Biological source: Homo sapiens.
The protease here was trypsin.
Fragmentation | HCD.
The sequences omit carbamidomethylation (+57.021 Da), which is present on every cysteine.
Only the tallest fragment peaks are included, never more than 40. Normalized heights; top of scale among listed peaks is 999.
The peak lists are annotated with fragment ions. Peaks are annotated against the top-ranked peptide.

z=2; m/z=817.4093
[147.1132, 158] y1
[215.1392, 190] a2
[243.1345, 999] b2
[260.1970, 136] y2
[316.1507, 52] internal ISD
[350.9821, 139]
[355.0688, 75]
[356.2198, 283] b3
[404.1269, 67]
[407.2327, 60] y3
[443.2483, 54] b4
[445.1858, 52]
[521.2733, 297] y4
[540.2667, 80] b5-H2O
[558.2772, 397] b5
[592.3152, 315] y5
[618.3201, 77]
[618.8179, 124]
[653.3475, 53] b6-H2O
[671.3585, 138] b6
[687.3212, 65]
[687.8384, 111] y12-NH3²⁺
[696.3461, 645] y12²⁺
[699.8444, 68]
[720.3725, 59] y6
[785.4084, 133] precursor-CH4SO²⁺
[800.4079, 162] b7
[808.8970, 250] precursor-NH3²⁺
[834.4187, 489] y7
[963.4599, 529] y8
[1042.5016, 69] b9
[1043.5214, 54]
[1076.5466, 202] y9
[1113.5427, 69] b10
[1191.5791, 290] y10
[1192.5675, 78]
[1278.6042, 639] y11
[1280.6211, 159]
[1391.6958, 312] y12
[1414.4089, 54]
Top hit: IEISDLENQANM(+15.99)LK
Confidence in the match: near certain
Elemental formula: C68H116N18O26S
Calculated mass: 1632.8029 Da
Mass error: +0.7 ppm
Bond coverage: 12 of 13
Source protein: Coiled-coil domain-containing protein 172 (CCDC172, P0C7W6)
Organism: Homo sapiens
Measured neutral mass: 1632.804 Da